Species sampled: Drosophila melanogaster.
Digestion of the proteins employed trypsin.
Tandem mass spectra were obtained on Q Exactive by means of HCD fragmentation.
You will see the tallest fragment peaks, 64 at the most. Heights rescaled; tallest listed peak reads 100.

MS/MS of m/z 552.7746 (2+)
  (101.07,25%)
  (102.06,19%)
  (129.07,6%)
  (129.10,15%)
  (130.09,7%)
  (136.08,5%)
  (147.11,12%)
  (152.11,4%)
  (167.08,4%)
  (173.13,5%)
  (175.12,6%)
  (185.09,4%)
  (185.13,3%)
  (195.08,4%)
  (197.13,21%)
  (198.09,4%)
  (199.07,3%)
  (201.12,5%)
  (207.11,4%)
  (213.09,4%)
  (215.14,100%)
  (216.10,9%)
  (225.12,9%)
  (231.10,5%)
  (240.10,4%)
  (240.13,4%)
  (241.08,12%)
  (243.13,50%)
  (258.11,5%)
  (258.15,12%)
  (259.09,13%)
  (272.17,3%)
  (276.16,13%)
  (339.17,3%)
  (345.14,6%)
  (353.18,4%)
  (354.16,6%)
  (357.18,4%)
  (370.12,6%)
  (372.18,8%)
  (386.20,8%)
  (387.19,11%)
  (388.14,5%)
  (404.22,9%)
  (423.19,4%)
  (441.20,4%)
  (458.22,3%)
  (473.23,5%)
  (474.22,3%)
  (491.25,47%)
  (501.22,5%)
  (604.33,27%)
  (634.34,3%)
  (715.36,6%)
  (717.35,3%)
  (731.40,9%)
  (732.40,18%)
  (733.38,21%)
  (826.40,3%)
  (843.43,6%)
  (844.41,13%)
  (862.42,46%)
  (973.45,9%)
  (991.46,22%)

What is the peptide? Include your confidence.
* LEEELSQEK 99%

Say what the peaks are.
* 101.07 = immonium Q
* 102.06 = immonium E
* 129.10 = y1-18
* 130.09 = y1-17
* 147.11 = y1
* 173.13 = int LS-28
* 198.09 = int SQ-18
* 201.12 = int LS
* 215.14 = a2
* 216.10 = int SQ
* 225.12 = b2-18
* 231.10 = int EE-28
* 240.10 = int QE-18
* 241.08 = int EE-18
* 243.13 = b2
* 258.11 = int QE
* 258.15 = y2-18
* 259.09 = int EE
* 276.16 = y2
* 345.14 = int SQE
* 354.16 = b3-18
* 370.12 = int EEE-18
* 372.18 = b3
* 386.20 = y3-18
* 387.19 = y3-17
* 388.14 = int EEE
* 404.22 = y3
* 458.22 = int ELSQ
* 473.23 = y4-18
* 474.22 = y4-17
* 491.25 = y4
* 501.22 = b4
* 604.33 = y5
* 715.36 = y6-18
* 733.38 = y6
* 844.41 = y7-18
* 862.42 = y7
* 973.45 = y8-18
* 991.46 = y8

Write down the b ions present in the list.
b2, b3 and b4.

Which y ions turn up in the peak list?
y1, y2, y3, y4, y5, y6, y7 and y8.

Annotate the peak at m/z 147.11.
You are looking at y1 at m/z 147.11, which corresponds to the last residue (K), charge 1+.

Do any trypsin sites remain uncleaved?
Missed sites: 0.